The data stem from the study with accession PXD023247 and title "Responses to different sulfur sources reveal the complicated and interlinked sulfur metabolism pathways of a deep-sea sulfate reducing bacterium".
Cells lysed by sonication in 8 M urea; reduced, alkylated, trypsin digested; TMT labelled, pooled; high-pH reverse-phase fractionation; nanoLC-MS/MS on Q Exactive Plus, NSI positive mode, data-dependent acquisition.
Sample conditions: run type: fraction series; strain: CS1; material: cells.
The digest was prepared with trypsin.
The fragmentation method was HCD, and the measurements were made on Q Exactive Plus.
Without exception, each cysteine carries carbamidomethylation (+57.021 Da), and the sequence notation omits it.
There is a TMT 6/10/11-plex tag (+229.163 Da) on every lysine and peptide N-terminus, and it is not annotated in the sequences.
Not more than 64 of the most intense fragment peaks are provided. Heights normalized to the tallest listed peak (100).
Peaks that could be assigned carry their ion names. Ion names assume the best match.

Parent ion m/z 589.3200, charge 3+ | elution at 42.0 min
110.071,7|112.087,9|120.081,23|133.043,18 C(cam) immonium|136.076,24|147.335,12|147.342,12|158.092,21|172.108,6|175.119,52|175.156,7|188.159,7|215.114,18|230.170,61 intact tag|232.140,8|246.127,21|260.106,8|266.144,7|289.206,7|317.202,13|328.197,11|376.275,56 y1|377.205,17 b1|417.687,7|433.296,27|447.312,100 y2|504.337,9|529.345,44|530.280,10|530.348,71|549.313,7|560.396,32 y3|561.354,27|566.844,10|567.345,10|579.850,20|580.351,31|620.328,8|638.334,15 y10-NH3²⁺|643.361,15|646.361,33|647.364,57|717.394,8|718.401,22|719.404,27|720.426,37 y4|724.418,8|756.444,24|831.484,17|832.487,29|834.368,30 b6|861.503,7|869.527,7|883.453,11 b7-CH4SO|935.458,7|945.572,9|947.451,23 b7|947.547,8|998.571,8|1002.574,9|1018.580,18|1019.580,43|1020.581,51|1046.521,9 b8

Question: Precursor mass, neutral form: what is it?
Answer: The neutral mass is 1764.938 Da, from (m/z − 1.00728) × 3.

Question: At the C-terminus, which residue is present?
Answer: Lysine, written K.

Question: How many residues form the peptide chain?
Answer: 12 residues long.

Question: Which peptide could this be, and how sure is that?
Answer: M[+15.9949]PGMDGLVCIAK
Posterior probability: 0.98

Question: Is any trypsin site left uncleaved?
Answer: None.